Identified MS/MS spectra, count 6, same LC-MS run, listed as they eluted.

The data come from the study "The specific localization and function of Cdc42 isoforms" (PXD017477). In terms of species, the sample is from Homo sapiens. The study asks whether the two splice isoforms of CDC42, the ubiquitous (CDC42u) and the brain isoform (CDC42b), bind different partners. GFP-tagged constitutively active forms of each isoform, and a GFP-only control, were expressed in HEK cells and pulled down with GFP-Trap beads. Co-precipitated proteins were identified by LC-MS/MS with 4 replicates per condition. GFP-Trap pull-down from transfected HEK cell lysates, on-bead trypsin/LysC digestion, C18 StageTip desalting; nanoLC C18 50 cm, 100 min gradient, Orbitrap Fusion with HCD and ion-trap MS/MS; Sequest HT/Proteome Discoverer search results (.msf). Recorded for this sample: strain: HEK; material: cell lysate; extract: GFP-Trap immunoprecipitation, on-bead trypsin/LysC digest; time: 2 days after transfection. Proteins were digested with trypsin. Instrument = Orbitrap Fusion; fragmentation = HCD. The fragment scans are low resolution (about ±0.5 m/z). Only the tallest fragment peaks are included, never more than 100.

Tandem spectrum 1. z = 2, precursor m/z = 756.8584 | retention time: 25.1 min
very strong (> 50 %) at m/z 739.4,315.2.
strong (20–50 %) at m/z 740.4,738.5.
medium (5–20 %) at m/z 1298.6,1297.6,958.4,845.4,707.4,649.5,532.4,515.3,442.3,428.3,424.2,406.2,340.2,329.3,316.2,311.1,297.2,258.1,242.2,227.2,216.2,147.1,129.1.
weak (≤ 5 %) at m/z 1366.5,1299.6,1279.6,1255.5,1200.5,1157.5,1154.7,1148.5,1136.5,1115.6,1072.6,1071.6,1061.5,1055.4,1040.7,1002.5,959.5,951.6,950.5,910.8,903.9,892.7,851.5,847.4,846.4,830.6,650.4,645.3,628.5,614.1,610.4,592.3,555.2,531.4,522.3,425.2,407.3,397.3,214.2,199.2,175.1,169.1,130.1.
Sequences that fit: {"SQPELIEAHTCER": "very likely, 90%"}
Ions assigned: 175.1 [y1], 199.2 [b2-NH3], 216.2 [b2], 424.2 [b4-H2O], 442.3 [b4], 555.2 [b5], 645.3 [y5], 649.5 [y11 2+], 845.4 [y7], 846.4 [y7 13C], 851.5 [b8-NH3], 958.4 [y8], 959.5 [y8 13C], 1071.6 [y9], 1072.6 [y9 13C], 1297.6 [y11], 1298.6 [y11 13C]

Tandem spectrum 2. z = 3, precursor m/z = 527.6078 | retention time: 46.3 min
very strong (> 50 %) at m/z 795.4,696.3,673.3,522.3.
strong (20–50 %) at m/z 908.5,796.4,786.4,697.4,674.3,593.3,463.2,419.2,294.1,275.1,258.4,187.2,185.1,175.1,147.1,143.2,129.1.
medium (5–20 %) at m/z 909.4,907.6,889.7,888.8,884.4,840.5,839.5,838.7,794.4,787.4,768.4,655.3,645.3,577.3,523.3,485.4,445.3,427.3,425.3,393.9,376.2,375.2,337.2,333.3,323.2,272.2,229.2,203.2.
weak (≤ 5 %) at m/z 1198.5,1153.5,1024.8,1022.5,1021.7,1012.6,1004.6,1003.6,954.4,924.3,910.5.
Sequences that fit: {"HHSTPLIVCAPMFK": "very likely, 90%"}
Ions assigned: 129.1 [y1-H2O], 147.1 [y1], 275.1 [b2], 294.1 [y2], 337.2 [b6 2+], 393.9 [b7 2+], 425.3 [y3], 445.3 [b4-H2O], 463.2 [b4], 522.3 [y4], 523.3 [y4 13C], 593.3 [y5], 655.3 [b6-H2O], 673.3 [b6], 674.3 [b6 13C], 696.3 [y6], 697.4 [y6 13C], 768.4 [b7-H2O], 786.4 [b7], 787.4 [b7 13C], 795.4 [y7], 796.4 [y7 13C], 908.5 [y8], 909.4 [y8 13C]

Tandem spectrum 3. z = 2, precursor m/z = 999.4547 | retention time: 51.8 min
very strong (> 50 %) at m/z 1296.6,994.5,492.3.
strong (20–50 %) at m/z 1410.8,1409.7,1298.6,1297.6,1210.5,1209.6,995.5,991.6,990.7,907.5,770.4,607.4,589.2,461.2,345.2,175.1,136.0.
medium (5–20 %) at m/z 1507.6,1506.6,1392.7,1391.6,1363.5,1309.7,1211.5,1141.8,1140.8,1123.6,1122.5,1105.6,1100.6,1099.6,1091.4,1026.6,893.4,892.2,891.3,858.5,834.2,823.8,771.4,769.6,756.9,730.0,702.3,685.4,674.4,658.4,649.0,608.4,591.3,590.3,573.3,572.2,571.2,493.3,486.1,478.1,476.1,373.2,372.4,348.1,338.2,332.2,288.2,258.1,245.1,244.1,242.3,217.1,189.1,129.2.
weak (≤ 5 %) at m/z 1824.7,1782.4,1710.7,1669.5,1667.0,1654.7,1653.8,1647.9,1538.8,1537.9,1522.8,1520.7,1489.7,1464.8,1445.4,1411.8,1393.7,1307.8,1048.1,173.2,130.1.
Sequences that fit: {"LCDEQLSSQSHYDFGLR": "very likely, 90%"}
Ions assigned: 136.0 [immonium Y], 175.1 [y1], 189.1 [a2], 217.1 [b2], 288.2 [y2], 332.2 [b3], 345.2 [y3], 461.2 [b4], 492.3 [y4], 493.3 [y4 13C], 571.2 [b5-H2O], 572.2 [b5-NH3], 589.2 [b5], 607.4 [y5], 608.4 [y5 13C], 649.0 [y11 2+], 674.4 [a6], 685.4 [b6-NH3], 702.3 [b6], 769.6 [y13 2+], 770.4 [y6], 834.2 [y14 2+], 907.5 [y7], 990.7 [prec-H2O 2+], 994.5 [y8], 995.5 [y8 13C], 1091.4 [b10], 1122.5 [y9], 1123.6 [y9 13C], 1209.6 [y10], 1296.6 [y11], 1297.6 [y11 13C], 1363.5 [a12], 1391.6 [b12], 1409.7 [y12], 1410.8 [y12 13C], 1489.7 [b13-NH3], 1506.6 [b13], 1507.6 [b13 13C], 1520.7 [y13-NH3], 1653.8 [b14], 1654.7 [b14 13C], 1710.7 [b15]

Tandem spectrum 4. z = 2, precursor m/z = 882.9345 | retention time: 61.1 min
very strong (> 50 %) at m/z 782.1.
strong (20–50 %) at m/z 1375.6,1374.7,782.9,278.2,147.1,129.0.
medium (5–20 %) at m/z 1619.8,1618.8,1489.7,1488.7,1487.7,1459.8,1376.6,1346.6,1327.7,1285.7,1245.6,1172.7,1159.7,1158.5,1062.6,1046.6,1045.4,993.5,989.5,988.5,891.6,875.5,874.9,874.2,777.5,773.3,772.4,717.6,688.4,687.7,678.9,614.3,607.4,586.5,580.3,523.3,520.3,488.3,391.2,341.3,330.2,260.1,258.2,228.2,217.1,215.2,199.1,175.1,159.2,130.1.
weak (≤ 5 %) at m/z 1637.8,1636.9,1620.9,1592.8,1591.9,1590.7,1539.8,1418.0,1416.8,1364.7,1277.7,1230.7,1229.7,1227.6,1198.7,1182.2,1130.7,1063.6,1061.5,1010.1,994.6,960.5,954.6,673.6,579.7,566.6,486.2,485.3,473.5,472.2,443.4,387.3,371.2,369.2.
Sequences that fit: {"SDERQGVCIGLSEIMK": "very likely, 90%"}
Ions assigned: 129.0 [y1-H2O], 147.1 [y1], 175.1 [a2], 260.1 [y2-H2O], 278.2 [y2], 391.2 [y3], 488.3 [b4], 520.3 [y4], 523.3 [b10 2+], 607.4 [y5], 614.3 [b12-H2O 2+], 678.9 [b13-H2O 2+], 717.6 [y13 2+], 772.4 [b7], 773.3 [b7 13C], 777.5 [y7], 782.1 [y14 2+], 874.2 [prec-H2O 2+], 875.5 [b8], 960.5 [a9], 988.5 [b9], 989.5 [b9 13C], 993.5 [y9], 994.6 [y9 13C], 1045.4 [b10], 1046.6 [b10 13C], 1158.5 [b11], 1159.7 [b11 13C], 1227.6 [b12-H2O], 1245.6 [b12], 1277.7 [y12], 1346.6 [a13], 1374.7 [b13], 1375.6 [b13 13C], 1416.8 [y13-NH3], 1459.8 [a14], 1487.7 [b14], 1488.7 [b14 13C], 1590.7 [a15], 1618.8 [b15], 1619.8 [b15 13C]

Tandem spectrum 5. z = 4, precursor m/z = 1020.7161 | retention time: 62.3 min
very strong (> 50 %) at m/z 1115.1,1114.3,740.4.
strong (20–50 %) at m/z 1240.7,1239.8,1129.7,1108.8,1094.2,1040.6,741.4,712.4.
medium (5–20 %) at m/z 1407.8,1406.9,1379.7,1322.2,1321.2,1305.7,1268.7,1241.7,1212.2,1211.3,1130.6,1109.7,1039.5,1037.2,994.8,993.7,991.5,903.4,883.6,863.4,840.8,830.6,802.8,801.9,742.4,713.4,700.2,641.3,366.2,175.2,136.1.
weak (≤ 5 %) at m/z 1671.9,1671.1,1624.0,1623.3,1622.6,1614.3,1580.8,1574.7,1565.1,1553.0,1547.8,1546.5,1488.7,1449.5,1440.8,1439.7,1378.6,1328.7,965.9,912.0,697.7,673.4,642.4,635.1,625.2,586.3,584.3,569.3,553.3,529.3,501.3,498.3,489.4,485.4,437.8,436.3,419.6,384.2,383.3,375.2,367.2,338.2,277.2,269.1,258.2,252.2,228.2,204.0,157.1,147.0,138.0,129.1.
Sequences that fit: {"RAGLGEGVPPGNYGNYGYANSGYSACEEENERLTESLR": "very likely, 90%"}
Ions assigned: 129.1 [a1], 136.1 [immonium Y], 175.2 [y1], 228.2 [b2], 375.2 [y3], 437.8 [y7 2+], 553.3 [b12 2+], 584.3 [b6], 641.3 [b7], 642.4 [b7 13C], 712.4 [a8], 740.4 [b8], 741.4 [b8 13C], 801.9 [b16 2+ or y21-H2O 3+], 830.6 [b17 2+], 883.6 [y15 2+], 912.0 [b18 2+], 991.5 [b11], 993.7 [y17 2+], 1037.2 [y18 2+], 1094.2 [y19 2+], 1114.3 [y30 3+], 1129.7 [y20 2+], 1211.3 [y21 2+], 1239.8 [y22 2+], 1268.7 [b13], 1321.2 [y23 2+], 1406.9 [y25 2+], 1439.7 [b15], 1671.1 [y30 2+]

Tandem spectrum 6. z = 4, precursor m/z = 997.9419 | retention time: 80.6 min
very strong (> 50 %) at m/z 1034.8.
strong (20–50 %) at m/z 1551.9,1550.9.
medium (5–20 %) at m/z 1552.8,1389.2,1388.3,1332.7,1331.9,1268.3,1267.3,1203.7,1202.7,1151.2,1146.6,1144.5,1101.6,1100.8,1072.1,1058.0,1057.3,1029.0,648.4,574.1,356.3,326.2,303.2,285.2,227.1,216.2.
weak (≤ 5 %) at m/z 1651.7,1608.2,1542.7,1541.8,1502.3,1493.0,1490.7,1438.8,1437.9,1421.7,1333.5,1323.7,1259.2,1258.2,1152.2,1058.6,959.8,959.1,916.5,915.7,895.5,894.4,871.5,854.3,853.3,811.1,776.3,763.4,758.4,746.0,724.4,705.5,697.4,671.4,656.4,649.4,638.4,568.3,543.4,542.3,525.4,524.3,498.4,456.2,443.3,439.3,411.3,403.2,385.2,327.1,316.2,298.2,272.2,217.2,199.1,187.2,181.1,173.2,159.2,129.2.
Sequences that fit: {"SQSASVESIPEVLEECTSPADHSDSASVHDMDYVNPR": "very likely, 90%"}
Ions assigned: 199.1 [b2-NH3], 216.2 [b2], 272.2 [y2], 285.2 [b3-H2O], 303.2 [b3], 356.3 [b4-H2O], 443.3 [b5-H2O], 542.3 [b6-H2O], 648.4 [y5], 649.4 [y5 13C], 746.0 [y13 2+], 758.4 [b8-H2O], 763.4 [y6], 776.3 [b8], 871.5 [b9-H2O], 894.4 [y7], 895.5 [y7 13C], 1057.3 [y19 2+], 1100.8 [y20 2+], 1146.6 [y9], 1151.2 [y21 2+], 1202.7 [y22 2+], 1267.3 [y23 2+], 1331.9 [y24 2+], 1332.7 [y11], 1333.5 [y11 13C], 1388.3 [y25 2+], 1437.9 [y26 2+], 1438.8 [b14-H2O], 1490.7 [y13], 1550.9 [y28 2+]